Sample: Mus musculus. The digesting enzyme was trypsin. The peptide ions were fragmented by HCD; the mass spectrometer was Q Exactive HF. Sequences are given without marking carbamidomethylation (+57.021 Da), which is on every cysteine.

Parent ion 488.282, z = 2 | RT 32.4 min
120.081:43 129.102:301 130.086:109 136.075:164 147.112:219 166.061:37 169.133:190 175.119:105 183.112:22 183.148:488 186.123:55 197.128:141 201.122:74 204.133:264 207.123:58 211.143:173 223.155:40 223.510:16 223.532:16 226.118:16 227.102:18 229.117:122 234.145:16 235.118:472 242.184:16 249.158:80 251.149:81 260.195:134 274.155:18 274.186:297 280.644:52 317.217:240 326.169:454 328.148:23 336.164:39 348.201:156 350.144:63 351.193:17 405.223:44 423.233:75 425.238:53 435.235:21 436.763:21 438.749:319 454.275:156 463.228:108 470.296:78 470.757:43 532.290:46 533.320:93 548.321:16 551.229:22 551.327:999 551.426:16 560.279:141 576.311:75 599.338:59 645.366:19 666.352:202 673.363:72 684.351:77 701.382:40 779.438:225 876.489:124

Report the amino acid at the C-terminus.
Residue: lysine (K).

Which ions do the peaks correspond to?
y1 +K 147.11, y2 +G 204.13, y3 +I 317.22, y4 +H 454.28, y5 +P 551.33, y6 +D 666.35, y7 +L 779.44, y8 +P 876.49, y8(2+) 438.75, b2 +VP 197.13, b4 +LD 425.24, y1-18 129.10, y1-17 130.09, y2-18 186.12, a2 169.13, int. PL-28 183.15, int. LD-28 201.12, int. PH-28 207.12, int. PL 211.14, int. HI-28 223.16, int. LD 229.12, int. PH 235.12, int. HI 251.15, int. PLD 326.17, int. PHI 348.20, int. DPH 350.14, int. PHIG 405.22, int. LDPH 463.23, int. PLDPH 560.28, int. PLDPHI 673.36

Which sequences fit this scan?
VPLDPHIGK
Reliability: 99%
Alternative assignments: -